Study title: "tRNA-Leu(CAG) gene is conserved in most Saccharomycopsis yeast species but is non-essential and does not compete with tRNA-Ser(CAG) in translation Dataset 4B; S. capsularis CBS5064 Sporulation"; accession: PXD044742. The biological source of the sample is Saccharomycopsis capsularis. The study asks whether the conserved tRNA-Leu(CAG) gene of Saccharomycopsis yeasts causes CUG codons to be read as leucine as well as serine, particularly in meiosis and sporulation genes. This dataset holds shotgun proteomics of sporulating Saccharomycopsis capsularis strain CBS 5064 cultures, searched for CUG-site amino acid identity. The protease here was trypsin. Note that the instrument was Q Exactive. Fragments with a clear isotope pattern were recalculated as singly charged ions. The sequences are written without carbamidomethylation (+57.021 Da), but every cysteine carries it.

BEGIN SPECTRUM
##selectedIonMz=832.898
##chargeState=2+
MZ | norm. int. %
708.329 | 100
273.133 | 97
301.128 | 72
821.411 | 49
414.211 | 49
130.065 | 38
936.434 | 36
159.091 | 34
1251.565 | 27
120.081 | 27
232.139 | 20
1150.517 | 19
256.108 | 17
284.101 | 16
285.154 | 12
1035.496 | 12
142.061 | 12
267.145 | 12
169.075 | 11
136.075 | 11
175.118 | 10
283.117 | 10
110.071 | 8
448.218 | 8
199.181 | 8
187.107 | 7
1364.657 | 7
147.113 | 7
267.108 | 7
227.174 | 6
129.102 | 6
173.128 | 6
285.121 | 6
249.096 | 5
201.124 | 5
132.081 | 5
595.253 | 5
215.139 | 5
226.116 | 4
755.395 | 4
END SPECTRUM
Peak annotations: y1 +R (175.118), y2 +G (232.139), y4 +SE (448.218), y6 +P[Oxidation]F (708.329), y7 +I (821.411), y8 +D (936.434), y9 +V (1035.496), y10 +D (1150.517), y11 +T (1251.565), y12 +L (1364.657), b2 +NW (301.128), b3 +L (414.211), b2-18 (283.117), b2-17 (284.101), a2 (273.133), int. LT (215.139), imm(F) (120.081), imm(W) (159.091)
Proposed peptide: NWLTDVDIP[Oxidation]FSEGR
Probability correct: 0.70
Runners-up: something else (0.30)
Precursor neutral mass: 1663.781 Da